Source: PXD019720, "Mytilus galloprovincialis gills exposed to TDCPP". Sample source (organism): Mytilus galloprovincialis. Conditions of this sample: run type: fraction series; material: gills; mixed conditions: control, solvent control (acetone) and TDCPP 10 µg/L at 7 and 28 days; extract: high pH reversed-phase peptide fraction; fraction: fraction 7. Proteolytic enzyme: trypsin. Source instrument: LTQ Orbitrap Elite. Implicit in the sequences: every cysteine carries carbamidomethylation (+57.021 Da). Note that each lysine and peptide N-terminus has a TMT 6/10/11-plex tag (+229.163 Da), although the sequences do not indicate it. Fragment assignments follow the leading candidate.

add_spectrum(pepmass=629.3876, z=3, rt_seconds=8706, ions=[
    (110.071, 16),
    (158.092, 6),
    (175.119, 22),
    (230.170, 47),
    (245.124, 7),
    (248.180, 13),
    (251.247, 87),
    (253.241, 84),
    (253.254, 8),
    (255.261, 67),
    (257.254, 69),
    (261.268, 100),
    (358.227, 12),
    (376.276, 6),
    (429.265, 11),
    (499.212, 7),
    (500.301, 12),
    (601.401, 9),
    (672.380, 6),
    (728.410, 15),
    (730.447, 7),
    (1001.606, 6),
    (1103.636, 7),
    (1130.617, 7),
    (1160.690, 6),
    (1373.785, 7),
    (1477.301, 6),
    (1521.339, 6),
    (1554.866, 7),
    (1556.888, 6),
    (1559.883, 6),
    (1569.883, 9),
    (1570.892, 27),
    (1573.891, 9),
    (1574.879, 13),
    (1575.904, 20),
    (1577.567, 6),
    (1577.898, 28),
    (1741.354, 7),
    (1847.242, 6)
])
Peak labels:
175.119,y1 +R
601.401,y5
730.447,y6 +E
358.227,b1 +Q
429.265,b2 +A
500.301,b3 +A
728.410,b5 +LD
158.092,y1-NH3
245.124,y2-NH3
230.170,tag ion
Peptide call: QAALDKAELLLSR, probability 0.90
Mods: only the fixed ones; Mass error: +0.4 ppm; Matched intensity: 19%; Taxon: Mytilus galloprovincialis; Neutral mass: 1885.141 Da; Order not shown by the fragments: L4-D5, K6-A7, L9-S12